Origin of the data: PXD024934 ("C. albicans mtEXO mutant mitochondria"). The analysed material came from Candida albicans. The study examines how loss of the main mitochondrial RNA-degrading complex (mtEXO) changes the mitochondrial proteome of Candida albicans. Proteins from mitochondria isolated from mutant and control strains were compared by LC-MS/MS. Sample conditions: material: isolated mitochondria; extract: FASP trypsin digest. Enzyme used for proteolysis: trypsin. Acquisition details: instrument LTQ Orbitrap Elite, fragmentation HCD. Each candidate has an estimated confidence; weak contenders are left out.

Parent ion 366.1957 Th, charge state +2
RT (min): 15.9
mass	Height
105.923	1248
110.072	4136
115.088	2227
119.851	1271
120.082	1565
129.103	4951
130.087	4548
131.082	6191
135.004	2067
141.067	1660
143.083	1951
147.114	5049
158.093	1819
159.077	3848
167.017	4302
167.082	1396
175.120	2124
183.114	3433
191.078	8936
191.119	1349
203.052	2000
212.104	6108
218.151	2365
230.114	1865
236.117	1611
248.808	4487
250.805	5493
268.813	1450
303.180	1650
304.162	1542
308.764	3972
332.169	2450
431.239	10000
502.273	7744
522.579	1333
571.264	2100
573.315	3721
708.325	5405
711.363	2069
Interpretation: ASAAGAAGR (confidence 80%); something else (confidence 20%)
Observed mass: 730.377 Da
Assignments: 175.12 (y1) | 303.18 (y3) | 431.24 (y5) | 502.27 (y6) | 573.32 (y7) | 159.08 (b2) | 230.11 (b3) | 158.09 (y1-NH3) | 141.07 (b2-H2O) | 212.10 (b3-H2O) | 131.08 (a2)